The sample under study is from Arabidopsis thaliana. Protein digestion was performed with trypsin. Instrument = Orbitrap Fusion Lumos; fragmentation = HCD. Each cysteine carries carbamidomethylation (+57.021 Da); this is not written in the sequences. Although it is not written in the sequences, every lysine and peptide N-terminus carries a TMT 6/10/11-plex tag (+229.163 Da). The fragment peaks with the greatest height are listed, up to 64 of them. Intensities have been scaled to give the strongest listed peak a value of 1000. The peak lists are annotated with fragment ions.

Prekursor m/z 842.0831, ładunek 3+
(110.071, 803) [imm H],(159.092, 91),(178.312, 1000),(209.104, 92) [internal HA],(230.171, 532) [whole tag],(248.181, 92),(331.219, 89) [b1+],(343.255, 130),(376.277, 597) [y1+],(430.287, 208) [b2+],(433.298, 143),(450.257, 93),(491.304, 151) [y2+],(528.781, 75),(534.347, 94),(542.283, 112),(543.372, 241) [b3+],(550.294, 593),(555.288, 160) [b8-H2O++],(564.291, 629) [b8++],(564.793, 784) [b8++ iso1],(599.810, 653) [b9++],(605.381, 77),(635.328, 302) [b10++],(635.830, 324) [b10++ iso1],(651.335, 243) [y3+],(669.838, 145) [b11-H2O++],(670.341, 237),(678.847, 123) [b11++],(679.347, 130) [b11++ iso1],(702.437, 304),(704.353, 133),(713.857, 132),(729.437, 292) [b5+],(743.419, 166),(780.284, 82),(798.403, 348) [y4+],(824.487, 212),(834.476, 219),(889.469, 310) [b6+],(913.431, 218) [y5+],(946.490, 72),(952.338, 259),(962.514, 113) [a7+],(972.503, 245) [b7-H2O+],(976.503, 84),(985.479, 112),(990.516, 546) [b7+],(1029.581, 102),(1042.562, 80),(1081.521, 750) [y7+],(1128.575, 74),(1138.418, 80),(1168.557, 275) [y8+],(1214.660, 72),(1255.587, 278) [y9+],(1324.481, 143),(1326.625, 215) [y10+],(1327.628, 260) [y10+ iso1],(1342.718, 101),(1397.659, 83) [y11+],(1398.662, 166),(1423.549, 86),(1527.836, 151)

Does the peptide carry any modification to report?
Modifications to report: none.

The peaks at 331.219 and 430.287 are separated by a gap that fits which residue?
For a gap of 99.068, the match is valine (V), with residue mass 99.068.

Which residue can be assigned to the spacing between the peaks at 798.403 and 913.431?
The peaks are 115.028 apart, matching aspartate (D) with residue mass 115.027.

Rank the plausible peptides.
TVIGECTHAASSPADFCDK, 99%